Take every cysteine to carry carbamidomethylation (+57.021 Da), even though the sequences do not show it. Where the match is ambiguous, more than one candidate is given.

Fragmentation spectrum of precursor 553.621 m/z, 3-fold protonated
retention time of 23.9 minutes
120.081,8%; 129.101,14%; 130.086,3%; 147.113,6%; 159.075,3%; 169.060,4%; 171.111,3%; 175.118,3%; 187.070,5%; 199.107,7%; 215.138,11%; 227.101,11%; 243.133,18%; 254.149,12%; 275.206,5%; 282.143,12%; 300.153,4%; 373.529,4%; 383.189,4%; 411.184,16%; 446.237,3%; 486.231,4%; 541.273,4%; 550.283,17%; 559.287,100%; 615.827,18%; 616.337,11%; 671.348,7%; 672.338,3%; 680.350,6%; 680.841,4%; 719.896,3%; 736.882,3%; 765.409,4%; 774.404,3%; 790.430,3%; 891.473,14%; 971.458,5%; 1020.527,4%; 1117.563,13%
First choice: EGLELPETEEEKKK
Confidence: confident, 99%
Other contenders: none in contention
Modified residues: none; Elemental formula: C71H119N17O28; Theoretical neutral mass: 1657.8410 Da; Backbone bonds with an ion: 10 of 13; Protein: Heat shock protein 90 (hsp-90, Q18688); Organism: Caenorhabditis elegans; Stretches of unproven order: E9-K12
Ions assigned:
120.081,8% "none"; 129.101,14% "y1-H2O"; 130.086,3% "y1-NH3"; 147.113,6% "y1"; 159.075,3% "a2"; 169.060,4% "b2-H2O"; 171.111,3% "GL internal"; 175.118,3% "none"; 187.070,5% "b2"; 199.107,7% "PE-CO internal"; 215.138,11% "LE-CO internal"; 227.101,11% "PE internal"; 243.133,18% "LE internal"; 254.149,12% "none"; 275.206,5% "y2"; 282.143,12% "b3-H2O"; 300.153,4% "b3"; 373.529,4% "none"; 383.189,4% "none"; 411.184,16% "b4-H2O"; 446.237,3% "y7(2+)"; 486.231,4% "none"; 541.273,4% "none"; 550.283,17% "y9-H2O(2+)"; 559.287,100% "y9(2+)"; 615.827,18% "y10(2+)"; 616.337,11% "none"; 671.348,7% "y11-H2O(2+)"; 672.338,3% "none"; 680.350,6% "y11(2+)"; 680.841,4% "none"; 719.896,3% "none"; 736.882,3% "y12(2+)"; 765.409,4% "y13(2+)"; 774.404,3% "none"; 790.430,3% "y6"; 891.473,14% "y7"; 971.458,5% "none"; 1020.527,4% "y8"; 1117.563,13% "y9"

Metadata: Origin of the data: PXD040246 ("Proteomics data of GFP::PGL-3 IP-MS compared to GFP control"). The sample was taken from Caenorhabditis elegans. Sample conditions: material: embryos; treatment: heat stress (26 °C); extract: GFP-Trap immunoprecipitation. The peptides result from digestion with trypsin. Instrument = Orbitrap Exploris 480; fragmentation = HCD.